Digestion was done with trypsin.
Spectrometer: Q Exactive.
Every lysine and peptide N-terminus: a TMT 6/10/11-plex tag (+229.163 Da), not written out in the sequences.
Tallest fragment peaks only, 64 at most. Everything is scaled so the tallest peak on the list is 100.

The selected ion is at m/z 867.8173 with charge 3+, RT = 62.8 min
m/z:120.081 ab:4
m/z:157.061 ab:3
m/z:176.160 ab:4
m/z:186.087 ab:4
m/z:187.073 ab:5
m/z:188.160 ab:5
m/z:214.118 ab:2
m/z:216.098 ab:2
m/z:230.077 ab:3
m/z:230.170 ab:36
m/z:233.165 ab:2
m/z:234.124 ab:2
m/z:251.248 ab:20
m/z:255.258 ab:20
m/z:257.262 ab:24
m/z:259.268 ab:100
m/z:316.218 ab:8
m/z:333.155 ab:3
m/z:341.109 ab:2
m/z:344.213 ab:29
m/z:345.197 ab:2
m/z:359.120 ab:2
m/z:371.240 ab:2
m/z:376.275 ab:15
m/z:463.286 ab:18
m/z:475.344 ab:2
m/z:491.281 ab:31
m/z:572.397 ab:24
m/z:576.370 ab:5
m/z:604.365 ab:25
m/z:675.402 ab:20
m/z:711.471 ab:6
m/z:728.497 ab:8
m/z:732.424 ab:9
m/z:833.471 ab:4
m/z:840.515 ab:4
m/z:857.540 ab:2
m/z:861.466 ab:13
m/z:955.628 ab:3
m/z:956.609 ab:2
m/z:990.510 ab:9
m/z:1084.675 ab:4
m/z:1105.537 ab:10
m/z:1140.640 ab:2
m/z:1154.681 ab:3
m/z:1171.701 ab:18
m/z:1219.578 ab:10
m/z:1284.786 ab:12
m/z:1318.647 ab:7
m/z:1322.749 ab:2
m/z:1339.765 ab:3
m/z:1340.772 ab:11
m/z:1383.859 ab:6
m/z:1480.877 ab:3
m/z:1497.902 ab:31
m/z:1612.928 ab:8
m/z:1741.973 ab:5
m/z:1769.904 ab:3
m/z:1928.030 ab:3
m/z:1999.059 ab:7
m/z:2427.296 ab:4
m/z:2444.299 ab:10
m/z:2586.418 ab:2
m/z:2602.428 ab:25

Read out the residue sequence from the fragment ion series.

The precursor ion at m/z 867.8173 carries charge 3+, so its neutral mass is 2600.430 Da.

Reading from the C-terminal end, the y series starts at water plus a proton (19.018):
y1 376.275: +357.257 = K(+229.16)
y2 475.344: +99.069 = V
y3 572.397: +97.053 = P
y4 728.497: +156.100 = R
y6 955.628: +227.131 = a gap (could be A + R, or L/I + N, or Q + V, in either order)
MH+ minus the last y ion: 1645.81 = a gap (residues unknown)

Beginning at a proton (1.007), read the b ions from the N-terminus:
b1 344.213: +343.206 = N with the terminal +229.16
b2 491.281: +147.068 = F
b3 604.365: +113.084 = L/I
b4 675.402: +71.037 = A
b5 732.424: +57.022 = G
b6 861.466: +129.042 = E
b7 990.510: +129.044 = E
b8 1105.537: +115.027 = D
b9 1219.578: +114.041 = N
b10 1318.647: +99.069 = V

Across the two ladders, b 1318.647 to the complement of y 955.628: 328.17 = a gap (residues unknown)

So far the sequence reads NFLAGEEDNV[328.17][227.131]RPVK, with masses in place of the unread parts. I and L are not distinguished.

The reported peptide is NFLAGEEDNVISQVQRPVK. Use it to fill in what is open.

Gap 328.17 -> ISQ (328.175)
Gap 227.131 -> VQ (227.127)
Its calculated mass is 2600.433 Da, and the precursor gives 2600.430.

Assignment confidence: 99%
Interpreted peaks: [(120.081, "immonium F"), (230.170, "tag ion"), (316.218, "a1"), (341.109, "internal-EDN-H2O"), (344.213, "b1"), (359.120, "internal-EDN"), (376.275, "y1"), (463.286, "a2"), (475.344, "y2"), (491.281, "b2"), (572.397, "y3"), (576.370, "a3"), (604.365, "b3"), (675.402, "b4"), (711.471, "y4-NH3"), (728.497, "y4"), (732.424, "b5"), (833.471, "a6"), (861.466, "b6"), (955.628, "y6"), (990.510, "b7"), (1105.537, "b8"), (1219.578, "b9"), (1318.647, "b10")]